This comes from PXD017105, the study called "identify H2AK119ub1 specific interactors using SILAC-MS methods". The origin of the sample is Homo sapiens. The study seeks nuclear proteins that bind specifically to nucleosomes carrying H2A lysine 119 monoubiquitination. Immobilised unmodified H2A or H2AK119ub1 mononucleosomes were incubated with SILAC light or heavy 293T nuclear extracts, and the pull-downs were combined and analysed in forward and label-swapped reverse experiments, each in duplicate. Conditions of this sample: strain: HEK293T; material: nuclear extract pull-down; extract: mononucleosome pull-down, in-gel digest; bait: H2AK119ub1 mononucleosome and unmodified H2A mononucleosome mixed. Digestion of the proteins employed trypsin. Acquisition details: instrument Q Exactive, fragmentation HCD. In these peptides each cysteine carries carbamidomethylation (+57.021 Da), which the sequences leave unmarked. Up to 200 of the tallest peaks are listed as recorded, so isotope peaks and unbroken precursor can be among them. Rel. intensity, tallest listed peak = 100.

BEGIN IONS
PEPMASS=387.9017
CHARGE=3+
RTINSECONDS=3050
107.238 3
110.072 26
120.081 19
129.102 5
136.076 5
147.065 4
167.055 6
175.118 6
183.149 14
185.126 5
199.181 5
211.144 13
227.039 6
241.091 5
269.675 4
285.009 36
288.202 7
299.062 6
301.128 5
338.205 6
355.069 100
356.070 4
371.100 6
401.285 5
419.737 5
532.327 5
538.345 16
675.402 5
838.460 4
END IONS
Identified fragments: 175.118 [y1 +R], 288.202 [y2 +L], 401.285 [y3 +L], 538.345 [y4 +H], 269.675 [y4^2+], 675.402 [y5 +H], 338.205 [y5^2+], 838.460 [y6 +Y], 419.737 [y6^2+], 211.144 [b2 +PL], 183.149 [a2], 110.072 [Imm-H], 136.076 [Imm-Y]
First choice: PLIYHHLLR (confidence 99%)
Mods: none
Formula: C56H88N16O11
Theoretical neutral mass: 1160.6818 Da
Backbone bonds with an ion: 7 of 8
Observed mass: 1160.683 Da
Specificity: one end was not made by the enzyme
Order not fixed by the main ion series: P1-L2